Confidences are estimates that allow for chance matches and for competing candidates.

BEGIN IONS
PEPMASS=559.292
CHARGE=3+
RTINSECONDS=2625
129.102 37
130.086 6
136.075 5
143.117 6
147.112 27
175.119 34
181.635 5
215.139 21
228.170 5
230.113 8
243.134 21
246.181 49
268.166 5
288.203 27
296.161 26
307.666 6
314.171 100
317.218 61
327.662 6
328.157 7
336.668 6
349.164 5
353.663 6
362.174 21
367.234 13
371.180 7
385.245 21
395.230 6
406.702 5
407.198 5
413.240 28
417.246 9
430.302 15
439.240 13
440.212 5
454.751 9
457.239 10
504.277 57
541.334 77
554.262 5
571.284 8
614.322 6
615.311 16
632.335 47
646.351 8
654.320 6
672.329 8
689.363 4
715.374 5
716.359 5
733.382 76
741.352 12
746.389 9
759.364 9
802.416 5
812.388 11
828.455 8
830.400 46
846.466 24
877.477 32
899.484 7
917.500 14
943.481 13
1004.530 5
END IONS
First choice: KN[Deamidated]NVNTSALTQSEIR
P(correct): 70%
Alternatives: KNN[Deamidated]VNTSALTQSEIR - 25%
Too few site-determining ions to place the modification firmly.
Measured neutral mass: 1674.854 Da
Peaks accounted for (best match):
* 175.119 = y1
* 215.139 = LT internal
* 230.113 = TQ internal
* 243.134 = EI internal
* 288.203 = y2
* 307.666 = y5-18^2
* 327.662 = b6-18^2
* 328.157 = b6-17^2
* 336.668 = b6^2
* 371.180 = b7-18^2
* 406.702 = b8-18^2
* 417.246 = y3
* 440.212 = b4-17
* 457.239 = b4
* 504.277 = y4
* 554.262 = b5-17
* 571.284 = b5
* 614.322 = y5-18
* 615.311 = y5-17
* 632.335 = y5
* 654.320 = b6-18
* 672.329 = b6
* 715.374 = y6-18
* 716.359 = y6-17
* 733.382 = y6
* 741.352 = b7-18
* 759.364 = b7
* 812.388 = b8-18
* 828.455 = y7-18
* 830.400 = b8
* 846.466 = y7
* 917.500 = y8
* 943.481 = b9
* 1004.530 = y9

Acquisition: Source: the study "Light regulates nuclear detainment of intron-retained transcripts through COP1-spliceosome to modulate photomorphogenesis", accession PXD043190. This one is from Arabidopsis thaliana. Sample details: genotype: DCS3 overexpression (HA tag); treatment: immunoprecipitation bait DCS3 (HA tag). The sample was digested using trypsin. MS2 spectra: HCD, acquired on Orbitrap Fusion.